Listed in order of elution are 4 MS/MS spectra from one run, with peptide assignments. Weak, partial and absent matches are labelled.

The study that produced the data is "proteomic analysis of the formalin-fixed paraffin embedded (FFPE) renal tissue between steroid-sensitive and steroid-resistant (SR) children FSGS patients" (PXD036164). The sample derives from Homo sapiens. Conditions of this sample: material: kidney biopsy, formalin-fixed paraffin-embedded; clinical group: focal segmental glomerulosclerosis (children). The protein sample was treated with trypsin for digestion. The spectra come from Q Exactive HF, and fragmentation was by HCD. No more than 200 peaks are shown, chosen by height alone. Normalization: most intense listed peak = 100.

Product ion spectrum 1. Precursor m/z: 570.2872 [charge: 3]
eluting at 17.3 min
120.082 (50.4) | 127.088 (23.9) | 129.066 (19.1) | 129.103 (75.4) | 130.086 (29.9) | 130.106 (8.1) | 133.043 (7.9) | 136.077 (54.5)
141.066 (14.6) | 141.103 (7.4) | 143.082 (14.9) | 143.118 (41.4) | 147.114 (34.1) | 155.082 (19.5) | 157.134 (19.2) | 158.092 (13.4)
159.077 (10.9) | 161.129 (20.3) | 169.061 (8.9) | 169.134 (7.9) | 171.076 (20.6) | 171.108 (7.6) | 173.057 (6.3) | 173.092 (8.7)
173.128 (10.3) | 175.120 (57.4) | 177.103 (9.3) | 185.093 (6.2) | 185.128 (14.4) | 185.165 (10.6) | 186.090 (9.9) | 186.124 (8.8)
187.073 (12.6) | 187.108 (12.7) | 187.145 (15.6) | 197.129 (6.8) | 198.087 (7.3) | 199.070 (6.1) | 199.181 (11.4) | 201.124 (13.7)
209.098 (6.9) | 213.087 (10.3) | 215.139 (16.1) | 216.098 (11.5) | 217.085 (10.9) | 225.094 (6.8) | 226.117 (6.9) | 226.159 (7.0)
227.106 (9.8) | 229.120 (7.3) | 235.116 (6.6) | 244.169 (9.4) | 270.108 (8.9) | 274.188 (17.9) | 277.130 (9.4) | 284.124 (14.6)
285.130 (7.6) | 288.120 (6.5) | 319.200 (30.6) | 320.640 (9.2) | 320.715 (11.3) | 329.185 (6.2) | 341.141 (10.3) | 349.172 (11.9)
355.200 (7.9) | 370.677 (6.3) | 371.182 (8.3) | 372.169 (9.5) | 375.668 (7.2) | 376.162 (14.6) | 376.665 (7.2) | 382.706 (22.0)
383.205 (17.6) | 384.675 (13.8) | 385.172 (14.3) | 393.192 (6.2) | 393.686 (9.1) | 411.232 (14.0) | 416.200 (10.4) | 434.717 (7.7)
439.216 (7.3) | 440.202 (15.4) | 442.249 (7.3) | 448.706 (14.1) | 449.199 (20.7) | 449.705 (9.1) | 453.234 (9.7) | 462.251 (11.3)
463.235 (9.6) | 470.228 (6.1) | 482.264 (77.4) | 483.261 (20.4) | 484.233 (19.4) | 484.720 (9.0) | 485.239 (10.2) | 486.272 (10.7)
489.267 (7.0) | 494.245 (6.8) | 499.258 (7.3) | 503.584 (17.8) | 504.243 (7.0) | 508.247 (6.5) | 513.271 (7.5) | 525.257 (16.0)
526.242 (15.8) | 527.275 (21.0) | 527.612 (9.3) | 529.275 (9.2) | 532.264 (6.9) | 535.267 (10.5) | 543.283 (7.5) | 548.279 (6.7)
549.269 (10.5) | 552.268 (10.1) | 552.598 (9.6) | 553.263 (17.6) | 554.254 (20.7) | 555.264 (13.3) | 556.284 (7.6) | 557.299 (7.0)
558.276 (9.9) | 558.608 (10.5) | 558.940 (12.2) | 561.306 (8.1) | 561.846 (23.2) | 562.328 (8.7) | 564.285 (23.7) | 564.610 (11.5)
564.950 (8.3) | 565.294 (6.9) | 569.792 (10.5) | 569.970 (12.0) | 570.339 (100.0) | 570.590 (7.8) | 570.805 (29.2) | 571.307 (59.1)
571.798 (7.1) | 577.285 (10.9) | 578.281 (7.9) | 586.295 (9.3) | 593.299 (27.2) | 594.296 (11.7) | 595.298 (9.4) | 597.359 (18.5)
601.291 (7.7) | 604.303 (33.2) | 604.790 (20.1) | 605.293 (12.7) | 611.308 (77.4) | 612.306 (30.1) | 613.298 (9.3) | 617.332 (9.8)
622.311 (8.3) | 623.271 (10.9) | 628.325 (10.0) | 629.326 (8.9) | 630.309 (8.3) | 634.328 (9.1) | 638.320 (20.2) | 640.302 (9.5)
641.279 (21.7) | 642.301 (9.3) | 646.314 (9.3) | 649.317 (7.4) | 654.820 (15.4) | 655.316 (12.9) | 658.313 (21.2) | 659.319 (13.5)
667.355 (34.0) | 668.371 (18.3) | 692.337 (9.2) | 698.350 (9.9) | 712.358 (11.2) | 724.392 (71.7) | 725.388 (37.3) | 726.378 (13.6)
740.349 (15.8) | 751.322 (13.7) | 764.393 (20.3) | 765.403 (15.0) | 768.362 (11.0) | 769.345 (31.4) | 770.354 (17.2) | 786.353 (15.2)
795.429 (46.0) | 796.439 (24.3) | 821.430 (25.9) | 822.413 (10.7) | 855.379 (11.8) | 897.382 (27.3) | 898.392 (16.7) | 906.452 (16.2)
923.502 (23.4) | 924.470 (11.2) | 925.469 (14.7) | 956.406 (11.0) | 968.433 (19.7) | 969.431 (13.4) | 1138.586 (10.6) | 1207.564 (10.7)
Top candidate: no confident match

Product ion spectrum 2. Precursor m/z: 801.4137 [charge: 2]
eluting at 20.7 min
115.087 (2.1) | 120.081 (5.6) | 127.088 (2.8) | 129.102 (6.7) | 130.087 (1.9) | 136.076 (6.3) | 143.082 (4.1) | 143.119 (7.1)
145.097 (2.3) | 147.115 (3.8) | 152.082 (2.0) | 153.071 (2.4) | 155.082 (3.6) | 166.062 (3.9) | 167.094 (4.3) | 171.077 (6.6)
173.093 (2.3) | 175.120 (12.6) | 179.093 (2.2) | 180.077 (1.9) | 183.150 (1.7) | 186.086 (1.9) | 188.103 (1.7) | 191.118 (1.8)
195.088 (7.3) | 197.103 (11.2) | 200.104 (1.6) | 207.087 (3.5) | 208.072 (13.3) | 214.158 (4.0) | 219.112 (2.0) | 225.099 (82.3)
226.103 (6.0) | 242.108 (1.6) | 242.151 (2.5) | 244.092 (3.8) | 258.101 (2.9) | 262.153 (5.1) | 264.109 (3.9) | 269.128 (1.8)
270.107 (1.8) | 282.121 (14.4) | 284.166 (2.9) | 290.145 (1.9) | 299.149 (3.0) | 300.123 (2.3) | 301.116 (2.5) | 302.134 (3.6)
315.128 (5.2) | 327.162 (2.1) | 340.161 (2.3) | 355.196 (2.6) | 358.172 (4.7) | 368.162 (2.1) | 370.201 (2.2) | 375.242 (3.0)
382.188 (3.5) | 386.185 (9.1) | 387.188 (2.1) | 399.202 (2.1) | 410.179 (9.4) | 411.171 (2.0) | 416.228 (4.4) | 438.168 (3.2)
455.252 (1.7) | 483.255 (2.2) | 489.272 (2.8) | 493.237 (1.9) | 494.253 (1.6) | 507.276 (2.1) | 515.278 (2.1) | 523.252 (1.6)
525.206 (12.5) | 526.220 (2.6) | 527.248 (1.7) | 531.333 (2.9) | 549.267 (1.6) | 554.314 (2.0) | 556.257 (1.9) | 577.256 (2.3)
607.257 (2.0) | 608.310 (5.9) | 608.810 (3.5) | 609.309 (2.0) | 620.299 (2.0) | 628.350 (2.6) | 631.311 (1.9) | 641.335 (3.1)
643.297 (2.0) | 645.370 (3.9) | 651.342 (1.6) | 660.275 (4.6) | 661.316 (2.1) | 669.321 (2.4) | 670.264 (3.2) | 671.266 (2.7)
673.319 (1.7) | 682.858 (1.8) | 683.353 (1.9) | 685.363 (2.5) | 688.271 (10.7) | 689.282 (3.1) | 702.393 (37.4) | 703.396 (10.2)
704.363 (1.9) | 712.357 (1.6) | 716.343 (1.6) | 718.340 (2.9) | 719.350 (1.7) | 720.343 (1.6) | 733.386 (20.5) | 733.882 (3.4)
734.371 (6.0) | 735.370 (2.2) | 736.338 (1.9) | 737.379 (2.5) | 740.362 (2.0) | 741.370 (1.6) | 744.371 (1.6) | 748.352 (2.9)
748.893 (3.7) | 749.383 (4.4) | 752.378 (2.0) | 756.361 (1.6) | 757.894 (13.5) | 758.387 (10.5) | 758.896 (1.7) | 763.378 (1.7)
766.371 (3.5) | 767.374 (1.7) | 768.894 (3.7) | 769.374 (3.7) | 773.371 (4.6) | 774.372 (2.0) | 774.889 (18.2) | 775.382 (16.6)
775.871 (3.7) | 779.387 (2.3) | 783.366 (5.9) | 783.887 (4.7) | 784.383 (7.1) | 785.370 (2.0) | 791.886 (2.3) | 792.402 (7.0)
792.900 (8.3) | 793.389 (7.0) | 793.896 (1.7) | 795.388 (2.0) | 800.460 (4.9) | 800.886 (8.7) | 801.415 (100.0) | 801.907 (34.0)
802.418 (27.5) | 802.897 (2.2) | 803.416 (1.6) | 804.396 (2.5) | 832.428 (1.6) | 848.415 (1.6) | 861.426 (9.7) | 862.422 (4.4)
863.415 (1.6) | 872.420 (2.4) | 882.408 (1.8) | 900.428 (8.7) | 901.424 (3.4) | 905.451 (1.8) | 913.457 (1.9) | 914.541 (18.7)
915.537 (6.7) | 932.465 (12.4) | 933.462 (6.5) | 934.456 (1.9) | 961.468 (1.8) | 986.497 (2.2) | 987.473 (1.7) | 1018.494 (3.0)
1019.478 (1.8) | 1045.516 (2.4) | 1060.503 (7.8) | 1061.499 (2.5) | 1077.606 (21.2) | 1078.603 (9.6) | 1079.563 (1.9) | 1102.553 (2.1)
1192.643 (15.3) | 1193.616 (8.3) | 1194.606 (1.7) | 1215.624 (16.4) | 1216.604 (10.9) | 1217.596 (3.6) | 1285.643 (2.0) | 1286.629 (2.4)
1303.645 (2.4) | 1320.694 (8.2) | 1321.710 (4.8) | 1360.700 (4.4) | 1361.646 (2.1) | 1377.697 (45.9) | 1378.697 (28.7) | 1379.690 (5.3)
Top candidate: SHGQDYLVGNK(+27.99)LSR (fairly high, 90%)
Marked peaks:
mz,ion
225.099,b2
702.393,y6
1077.606,y9
914.541,y8
1192.643,y10
282.121,b3
757.894,y13^2
175.120,y1
525.206,b5
197.103,a2
688.271,b6
703.396,y6 13C
1078.603,y9 13C
410.179,b4
900.428,b8
792.900,precursor-NH3^2
1320.694,y11
195.088,internal HG
792.402,precursor-H2O^2
915.537,y8 13C
136.076,immonium Y
226.103,b2 13C
262.153,y2
660.275,a6
749.383,y13-NH3^2
1360.700,y12-NH3
167.094,internal HG-CO
645.370,y5
264.109,b3-H2O
244.092,internal QD
748.893,y13-H2O^2
207.087,b2-H2O
382.188,a4
901.424,b8 13C
670.264,b6-H2O
375.242,y3
531.333,y4
671.266,b6-H2O 13C
628.350,y5-NH3
685.363,y6-NH3
301.116,internal GQD
186.086,internal GQ
882.408,b8-H2O
527.248,b10-H2O^2

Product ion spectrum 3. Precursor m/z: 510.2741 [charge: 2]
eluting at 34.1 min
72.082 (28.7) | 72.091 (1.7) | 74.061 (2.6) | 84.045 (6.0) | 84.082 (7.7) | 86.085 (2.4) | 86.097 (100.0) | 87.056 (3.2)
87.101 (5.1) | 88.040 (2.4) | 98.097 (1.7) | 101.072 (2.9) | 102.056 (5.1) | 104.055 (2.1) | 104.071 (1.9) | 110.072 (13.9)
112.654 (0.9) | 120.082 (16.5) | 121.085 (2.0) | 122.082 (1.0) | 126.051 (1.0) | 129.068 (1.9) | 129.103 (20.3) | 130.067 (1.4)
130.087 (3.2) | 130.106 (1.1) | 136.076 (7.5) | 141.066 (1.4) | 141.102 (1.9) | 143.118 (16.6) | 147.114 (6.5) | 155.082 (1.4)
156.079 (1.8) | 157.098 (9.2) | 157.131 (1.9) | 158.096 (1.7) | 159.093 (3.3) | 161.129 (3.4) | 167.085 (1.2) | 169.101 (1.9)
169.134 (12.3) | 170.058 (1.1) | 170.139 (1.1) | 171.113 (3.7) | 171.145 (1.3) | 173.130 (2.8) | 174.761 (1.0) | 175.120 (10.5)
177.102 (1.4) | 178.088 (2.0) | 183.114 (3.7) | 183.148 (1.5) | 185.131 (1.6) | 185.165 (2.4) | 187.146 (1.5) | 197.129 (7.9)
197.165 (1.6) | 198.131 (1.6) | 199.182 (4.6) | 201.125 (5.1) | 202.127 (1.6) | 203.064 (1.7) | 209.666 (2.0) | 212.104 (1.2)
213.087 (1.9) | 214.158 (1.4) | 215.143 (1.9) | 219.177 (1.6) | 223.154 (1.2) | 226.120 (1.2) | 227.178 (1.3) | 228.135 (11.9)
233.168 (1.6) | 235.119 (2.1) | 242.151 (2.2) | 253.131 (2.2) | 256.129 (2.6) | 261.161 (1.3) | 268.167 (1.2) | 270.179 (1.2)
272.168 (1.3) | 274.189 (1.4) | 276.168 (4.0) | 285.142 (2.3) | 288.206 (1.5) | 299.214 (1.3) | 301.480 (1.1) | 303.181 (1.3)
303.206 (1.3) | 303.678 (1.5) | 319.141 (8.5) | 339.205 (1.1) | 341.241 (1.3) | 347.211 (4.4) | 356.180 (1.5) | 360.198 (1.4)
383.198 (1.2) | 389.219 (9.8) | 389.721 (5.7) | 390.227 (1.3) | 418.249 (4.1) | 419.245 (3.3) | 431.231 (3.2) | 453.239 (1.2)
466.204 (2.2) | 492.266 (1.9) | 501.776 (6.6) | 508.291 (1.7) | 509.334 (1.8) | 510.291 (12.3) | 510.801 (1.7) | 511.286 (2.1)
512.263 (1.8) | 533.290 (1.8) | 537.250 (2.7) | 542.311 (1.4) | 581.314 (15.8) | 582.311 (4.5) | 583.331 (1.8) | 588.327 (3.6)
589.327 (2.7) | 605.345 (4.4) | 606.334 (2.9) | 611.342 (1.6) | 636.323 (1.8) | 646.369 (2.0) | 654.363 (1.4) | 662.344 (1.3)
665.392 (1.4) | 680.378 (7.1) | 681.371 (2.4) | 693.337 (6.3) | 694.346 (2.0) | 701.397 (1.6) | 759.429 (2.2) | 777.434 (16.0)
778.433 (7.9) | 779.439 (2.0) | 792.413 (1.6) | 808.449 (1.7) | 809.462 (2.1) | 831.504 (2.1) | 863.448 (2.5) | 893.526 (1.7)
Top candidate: GVAVGVAFHY (fairly high, 90%)
Marked peaks:
mz,ion
72.082,immonium V
129.103,a2
120.082,immonium F
110.072,immonium H
228.135,b3
157.098,b2
319.141,y2
136.076,immonium Y
693.337,y6
537.250,y4
863.448,y8
466.204,y3
121.085,immonium F 13C
694.346,y6 13C
636.323,y5
792.413,y7
701.397,b8
130.106,a2 13C

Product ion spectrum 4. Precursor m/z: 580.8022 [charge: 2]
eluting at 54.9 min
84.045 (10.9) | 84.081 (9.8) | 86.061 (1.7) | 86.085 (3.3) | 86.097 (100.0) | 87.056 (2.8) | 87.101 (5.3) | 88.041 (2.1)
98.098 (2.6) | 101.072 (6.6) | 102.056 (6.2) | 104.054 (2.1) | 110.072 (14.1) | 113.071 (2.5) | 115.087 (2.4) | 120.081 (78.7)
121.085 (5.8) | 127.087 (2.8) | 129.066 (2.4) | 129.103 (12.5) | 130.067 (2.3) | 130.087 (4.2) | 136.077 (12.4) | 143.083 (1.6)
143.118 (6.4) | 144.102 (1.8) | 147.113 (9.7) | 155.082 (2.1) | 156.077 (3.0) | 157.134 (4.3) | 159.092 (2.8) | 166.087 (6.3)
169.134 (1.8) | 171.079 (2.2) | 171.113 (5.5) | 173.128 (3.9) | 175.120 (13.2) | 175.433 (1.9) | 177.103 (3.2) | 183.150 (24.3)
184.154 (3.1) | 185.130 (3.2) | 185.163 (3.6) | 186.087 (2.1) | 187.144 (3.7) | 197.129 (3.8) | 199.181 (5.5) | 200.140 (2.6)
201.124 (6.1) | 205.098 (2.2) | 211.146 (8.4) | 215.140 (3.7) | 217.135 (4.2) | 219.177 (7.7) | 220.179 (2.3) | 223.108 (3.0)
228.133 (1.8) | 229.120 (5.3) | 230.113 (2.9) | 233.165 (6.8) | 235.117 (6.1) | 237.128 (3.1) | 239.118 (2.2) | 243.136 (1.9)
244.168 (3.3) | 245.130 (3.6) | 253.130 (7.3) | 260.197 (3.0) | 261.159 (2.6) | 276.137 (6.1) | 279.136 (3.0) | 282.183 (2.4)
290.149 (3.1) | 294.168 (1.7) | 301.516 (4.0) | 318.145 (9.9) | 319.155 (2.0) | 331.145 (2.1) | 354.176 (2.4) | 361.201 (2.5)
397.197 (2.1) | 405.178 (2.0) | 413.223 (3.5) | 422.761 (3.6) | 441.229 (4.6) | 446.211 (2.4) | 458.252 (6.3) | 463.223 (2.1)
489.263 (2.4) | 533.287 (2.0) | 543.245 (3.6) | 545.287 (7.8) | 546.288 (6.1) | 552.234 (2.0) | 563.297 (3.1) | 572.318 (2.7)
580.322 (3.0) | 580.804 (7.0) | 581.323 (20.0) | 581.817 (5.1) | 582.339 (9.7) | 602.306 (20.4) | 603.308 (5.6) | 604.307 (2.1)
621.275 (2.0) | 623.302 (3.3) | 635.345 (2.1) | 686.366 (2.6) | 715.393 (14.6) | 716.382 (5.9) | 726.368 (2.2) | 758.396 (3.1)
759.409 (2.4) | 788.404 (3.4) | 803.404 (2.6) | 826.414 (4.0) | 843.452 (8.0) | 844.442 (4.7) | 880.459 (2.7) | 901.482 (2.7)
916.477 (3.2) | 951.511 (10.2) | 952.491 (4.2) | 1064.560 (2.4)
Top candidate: (+27.99)-AAFQLGSPWR (fairly high, 85%); another sequence or form (very low, 15%)
Marked peaks:
mz,ion
86.097,immonium L/I
120.081,immonium F
602.306,y5
715.393,y6
175.120,y1
84.045,immonium Q-NH3
318.145,b3
843.452,y7
545.287,y4
101.072,immonium Q
143.118,internal LG-CO
458.252,y3
276.137,internal FQ
121.085,immonium F 13C
603.308,y5 13C
171.113,internal LG
87.101,immonium L/I 13C
441.229,y3-NH3
826.414,y7-NH3
413.223,y7-H2O^2
290.149,a3
159.092,immonium W
361.201,y2
446.211,b4
171.079,b2
604.307,y5 13C2
143.083,a2